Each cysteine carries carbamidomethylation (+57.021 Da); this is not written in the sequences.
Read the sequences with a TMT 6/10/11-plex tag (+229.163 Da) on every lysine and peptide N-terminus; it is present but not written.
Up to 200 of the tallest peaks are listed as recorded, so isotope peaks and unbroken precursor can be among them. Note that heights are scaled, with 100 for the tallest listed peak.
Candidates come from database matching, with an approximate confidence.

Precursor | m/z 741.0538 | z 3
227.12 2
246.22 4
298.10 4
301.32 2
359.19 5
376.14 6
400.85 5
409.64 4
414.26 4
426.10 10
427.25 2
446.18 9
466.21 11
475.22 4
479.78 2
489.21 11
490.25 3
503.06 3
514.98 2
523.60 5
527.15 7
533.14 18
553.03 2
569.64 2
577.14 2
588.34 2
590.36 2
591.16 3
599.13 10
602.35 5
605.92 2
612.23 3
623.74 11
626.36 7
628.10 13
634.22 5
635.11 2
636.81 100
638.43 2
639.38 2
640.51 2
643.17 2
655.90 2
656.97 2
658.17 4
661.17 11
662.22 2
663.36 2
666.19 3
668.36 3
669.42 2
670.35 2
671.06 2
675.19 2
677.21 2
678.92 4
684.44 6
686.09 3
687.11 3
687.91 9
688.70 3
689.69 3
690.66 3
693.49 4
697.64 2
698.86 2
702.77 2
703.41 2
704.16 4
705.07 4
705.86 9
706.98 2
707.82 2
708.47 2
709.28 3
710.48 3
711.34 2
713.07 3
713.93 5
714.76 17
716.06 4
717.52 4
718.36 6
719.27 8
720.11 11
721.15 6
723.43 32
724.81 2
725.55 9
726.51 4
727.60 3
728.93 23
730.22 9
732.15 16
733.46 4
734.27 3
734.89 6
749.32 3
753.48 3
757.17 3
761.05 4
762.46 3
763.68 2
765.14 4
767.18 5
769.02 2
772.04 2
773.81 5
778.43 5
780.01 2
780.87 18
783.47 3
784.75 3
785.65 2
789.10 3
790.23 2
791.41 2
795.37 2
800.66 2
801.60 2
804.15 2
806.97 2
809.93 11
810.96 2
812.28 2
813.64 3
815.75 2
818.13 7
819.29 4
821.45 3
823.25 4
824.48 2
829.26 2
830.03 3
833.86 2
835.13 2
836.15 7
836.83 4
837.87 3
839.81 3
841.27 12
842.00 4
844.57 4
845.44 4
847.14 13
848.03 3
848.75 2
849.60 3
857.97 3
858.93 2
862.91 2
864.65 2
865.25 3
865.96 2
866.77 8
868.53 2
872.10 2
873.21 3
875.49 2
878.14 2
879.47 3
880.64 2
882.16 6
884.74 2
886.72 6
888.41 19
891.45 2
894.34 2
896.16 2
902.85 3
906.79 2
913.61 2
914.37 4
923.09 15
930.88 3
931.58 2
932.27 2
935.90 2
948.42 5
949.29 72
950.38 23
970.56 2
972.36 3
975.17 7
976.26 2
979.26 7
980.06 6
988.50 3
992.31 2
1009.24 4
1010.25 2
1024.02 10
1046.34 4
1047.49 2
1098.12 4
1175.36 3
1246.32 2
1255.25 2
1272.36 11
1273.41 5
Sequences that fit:
- W(diox)LSTSIPEAQWQSSLAR: 0.75
- something unlisted: 0.25
Neutral mass: 2220.140 Da
Assigned peaks: 446.18 [y4] | 533.14 [y5] | 661.17 [y6] | 847.14 [y7] | 1272.36 [y11] | 636.81 [y11^2] | 949.29 [b6] | 623.74 [b9^2] | 687.91 [b10^2] | 780.87 [b11^2] | 888.41 [b13^2] | 1024.02 [b16^2] | 732.15 [b4-NH3] | 628.10 [y11-NH3^2 or y11-H2O^2] | 662.22 [y6 iso1] | 848.03 [y7 iso1] | 950.38 [b6 iso1] | 1273.41 [y11 iso1]

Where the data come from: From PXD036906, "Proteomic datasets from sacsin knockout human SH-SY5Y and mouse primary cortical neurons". The biological source of the sample is Mus musculus. Digestion protease: trypsin. The method of fragmentation was CID. The fragment scans are low resolution (about ±0.5 m/z).